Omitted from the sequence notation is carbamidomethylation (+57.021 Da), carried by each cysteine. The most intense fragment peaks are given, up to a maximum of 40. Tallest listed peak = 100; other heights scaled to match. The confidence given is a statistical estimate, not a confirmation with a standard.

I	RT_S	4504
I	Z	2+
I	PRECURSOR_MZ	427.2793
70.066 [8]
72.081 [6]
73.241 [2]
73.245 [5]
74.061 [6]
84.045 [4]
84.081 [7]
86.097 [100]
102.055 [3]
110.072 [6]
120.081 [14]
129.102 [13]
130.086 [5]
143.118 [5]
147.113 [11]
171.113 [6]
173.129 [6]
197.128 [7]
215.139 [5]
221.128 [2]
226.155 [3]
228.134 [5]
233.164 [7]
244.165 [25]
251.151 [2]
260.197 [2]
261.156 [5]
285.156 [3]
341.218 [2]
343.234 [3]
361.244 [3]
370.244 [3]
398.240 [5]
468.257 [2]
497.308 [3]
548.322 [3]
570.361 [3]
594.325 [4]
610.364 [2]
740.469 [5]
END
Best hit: LGLNIVPK
Estimated probability: 99%
Precursor error: +0.9 ppm | Matched intensity: 72% | From protein: Phosphatidylinositol 4-kinase type 2 (NEMVEDRAFT_v1g123184, A7SM03) | Residues: 112-119 | Species: Nematostella vectensis | Measured neutral mass: 852.544 Da | Stretches of unproven order: none
Assignments:
immonium P: 70.066
immonium V: 72.081
immonium K-NH3: 84.081
immonium L/I: 86.097
y1-H2O: 129.102
y1-NH3: 130.086
a2: 143.118
y1: 147.113
b2: 171.113
internal VP: 197.128
y2-H2O: 226.155
internal LN: 228.134
y2: 244.165
internal GLN: 285.156
internal LNI: 341.218
y3: 343.234
a4: 370.244
b4: 398.240
y5: 570.361
y7: 740.469

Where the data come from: Sample from Nematostella vectensis. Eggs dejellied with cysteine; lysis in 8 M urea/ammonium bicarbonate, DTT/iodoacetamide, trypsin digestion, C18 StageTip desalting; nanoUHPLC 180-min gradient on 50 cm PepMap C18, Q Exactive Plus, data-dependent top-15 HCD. Protease for the digest: trypsin. The method of fragmentation was HCD.